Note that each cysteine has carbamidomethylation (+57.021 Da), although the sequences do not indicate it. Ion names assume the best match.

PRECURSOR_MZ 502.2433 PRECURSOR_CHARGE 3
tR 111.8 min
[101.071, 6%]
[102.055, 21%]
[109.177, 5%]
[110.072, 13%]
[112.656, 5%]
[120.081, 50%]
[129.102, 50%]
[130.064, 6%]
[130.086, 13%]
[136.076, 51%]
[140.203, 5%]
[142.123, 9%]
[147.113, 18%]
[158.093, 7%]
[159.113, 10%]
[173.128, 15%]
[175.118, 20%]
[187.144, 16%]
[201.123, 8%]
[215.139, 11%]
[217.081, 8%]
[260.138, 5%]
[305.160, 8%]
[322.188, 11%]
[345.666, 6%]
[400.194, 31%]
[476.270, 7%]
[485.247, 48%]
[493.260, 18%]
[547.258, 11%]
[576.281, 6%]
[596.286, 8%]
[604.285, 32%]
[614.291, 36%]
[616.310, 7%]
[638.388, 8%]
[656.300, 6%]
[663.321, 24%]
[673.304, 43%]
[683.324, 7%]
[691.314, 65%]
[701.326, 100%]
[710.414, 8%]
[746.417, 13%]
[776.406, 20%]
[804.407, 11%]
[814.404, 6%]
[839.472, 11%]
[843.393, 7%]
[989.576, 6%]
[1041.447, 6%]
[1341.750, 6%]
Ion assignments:
  175.118 y1 +R
  322.188 y2 +F
  485.247 y3 +Y
  614.291 y4 +E
  701.326 y5 +S
  814.404 y6 +L
  400.194 b3 +RNE
  547.258 b4 +F
  604.285 b5 +G
  691.314 b6 +S
  804.407 b7 +L
  158.093 y1-NH3
  305.160 y2-NH3
  596.286 y4-H2O
  683.324 y5-H2O
  673.304 b6-H2O
  663.321 a6
  776.406 a7
  173.128 SL-CO internal
  201.123 SL internal
  217.081 SE internal
  102.055 immonium E
  120.081 immonium F
  136.076 immonium Y
ID: RNEFGSLSEYFR
Probability: 0.99
Chemical formula: C67H97N19O21 | Error: -1.7 ppm | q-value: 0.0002 | Source protein: Mitochondrial inner membrane m-AAA protease component YTA10 (AFG3, P39925) | Residues: 101-112 | Protein's organism: Saccharomyces cerevisiae | Residues the ladder does not order: R1-E3

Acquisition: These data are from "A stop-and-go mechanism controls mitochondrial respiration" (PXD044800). The origin of the sample is Saccharomyces cerevisiae. Sample conditions: material: mitochondria. Cleaved with trypsin. Instrument of acquisition: Orbitrap Exploris 480.